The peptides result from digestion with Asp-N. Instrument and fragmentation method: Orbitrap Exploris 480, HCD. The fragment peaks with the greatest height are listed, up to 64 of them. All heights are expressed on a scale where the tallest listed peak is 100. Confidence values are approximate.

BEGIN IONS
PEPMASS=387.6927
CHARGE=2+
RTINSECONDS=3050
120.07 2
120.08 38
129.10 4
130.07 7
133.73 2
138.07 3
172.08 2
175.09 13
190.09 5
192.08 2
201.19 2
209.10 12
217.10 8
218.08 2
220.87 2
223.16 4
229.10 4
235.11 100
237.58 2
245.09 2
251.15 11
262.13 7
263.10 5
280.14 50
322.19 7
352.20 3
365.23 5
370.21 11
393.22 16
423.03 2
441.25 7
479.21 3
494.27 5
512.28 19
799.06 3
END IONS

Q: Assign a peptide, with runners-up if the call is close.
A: DFAAHLT
How sure: very strong
Other possibilities: nothing close

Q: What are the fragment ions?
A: 120.07 -> y1+, 120.08 -> imm(F), 209.10 -> int(AH), 223.16 -> int(HL-CO), 235.11 -> a2+, 245.09 -> b2-H2O+, 251.15 -> int(HL), 263.10 -> b2+, 280.14 -> int(AAH), 322.19 -> int(AHL), 352.20 -> y3-H2O+, 370.21 -> y3+, 393.22 -> int(AAHL), 441.25 -> y4+, 494.27 -> y5-H2O+, 512.28 -> y5+